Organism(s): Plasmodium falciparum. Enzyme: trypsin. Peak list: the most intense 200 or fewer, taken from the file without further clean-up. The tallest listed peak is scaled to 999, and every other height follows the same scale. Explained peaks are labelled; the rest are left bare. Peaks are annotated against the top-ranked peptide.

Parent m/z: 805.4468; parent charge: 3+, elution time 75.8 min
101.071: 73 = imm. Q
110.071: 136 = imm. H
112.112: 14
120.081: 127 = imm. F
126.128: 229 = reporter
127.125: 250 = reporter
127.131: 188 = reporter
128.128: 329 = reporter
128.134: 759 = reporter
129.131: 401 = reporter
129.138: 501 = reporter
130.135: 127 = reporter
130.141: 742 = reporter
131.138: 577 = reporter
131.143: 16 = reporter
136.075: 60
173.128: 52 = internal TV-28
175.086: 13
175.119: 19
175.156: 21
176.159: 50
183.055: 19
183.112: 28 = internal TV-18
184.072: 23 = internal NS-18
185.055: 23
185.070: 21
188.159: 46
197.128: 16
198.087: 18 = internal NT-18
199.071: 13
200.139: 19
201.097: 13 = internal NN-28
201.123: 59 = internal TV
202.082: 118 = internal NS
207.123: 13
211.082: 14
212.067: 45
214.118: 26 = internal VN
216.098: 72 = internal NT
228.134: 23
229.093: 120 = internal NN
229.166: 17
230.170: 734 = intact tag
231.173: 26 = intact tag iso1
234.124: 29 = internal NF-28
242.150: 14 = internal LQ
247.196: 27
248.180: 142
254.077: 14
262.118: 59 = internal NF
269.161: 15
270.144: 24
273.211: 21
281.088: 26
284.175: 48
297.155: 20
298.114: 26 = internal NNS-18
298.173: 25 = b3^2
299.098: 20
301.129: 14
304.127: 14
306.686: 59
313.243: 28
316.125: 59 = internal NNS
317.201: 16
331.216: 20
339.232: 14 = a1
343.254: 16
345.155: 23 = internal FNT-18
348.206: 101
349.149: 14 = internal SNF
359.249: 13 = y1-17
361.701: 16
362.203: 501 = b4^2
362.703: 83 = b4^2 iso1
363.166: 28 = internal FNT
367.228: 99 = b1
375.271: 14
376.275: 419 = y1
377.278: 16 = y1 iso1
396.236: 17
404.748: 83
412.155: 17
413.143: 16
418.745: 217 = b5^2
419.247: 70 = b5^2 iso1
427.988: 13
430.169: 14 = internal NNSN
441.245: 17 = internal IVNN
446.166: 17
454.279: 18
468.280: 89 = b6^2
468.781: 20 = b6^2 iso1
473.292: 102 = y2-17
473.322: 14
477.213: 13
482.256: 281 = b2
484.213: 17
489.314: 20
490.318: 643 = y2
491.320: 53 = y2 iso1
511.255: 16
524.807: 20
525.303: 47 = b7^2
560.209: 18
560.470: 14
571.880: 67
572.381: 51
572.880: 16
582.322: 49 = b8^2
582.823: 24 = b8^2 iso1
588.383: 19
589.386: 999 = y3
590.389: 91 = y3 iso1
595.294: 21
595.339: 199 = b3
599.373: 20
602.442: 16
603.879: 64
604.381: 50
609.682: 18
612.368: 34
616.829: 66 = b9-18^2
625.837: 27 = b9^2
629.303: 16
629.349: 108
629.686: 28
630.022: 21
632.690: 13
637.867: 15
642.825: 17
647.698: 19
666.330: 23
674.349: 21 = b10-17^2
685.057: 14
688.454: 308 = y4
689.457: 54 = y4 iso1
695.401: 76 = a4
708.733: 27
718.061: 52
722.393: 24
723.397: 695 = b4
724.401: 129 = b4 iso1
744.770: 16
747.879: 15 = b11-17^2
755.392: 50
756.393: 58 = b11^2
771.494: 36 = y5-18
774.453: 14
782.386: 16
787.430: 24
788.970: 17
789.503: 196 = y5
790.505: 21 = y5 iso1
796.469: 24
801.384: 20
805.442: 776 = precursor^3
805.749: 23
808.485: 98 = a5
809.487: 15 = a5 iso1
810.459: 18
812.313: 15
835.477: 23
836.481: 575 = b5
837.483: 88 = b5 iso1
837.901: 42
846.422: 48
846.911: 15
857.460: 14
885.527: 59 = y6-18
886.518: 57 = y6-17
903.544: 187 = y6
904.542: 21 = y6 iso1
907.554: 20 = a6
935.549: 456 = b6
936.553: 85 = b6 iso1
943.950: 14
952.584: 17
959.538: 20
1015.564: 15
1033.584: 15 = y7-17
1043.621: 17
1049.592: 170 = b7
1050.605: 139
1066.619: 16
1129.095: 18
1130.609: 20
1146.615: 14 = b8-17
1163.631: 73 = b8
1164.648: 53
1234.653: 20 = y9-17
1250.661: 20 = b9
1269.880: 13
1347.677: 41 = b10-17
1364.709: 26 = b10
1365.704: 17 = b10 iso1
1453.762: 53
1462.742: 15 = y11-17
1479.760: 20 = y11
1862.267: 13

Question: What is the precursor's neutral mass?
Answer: 2413.319 Da, the result of (m/z minus 1.00728) times 3.

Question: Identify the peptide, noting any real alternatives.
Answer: (tmt)-HDLQIVNNSNFNTVVNK(tmt)
Confidence in the match: almost certain

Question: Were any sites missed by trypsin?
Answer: No, none.